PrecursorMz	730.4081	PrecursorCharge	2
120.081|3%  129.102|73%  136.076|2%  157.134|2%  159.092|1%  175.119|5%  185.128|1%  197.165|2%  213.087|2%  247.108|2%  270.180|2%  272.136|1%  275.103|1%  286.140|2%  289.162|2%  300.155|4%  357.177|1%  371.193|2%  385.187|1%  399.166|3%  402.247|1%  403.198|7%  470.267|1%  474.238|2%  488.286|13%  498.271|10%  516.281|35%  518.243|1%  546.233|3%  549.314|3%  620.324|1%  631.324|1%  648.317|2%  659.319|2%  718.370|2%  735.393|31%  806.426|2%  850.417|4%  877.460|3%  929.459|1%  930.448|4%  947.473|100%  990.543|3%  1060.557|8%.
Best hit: ALDAVIASVTD[Carbamidomethyl]SLK
Match confidence: 0.35
Could also be: none close
Observed mass: 1458.802 Da
Annotation: 129.102 = y1-18, 157.134 = a2, 185.128 = b2, 300.155 = b3, 371.193 = b4, 620.324 = y5, 806.426 = y7, 877.460 = y8, 990.543 = y9

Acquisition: Proteolysis: trypsin. Acquisition details: instrument Q Exactive HF, fragmentation HCD.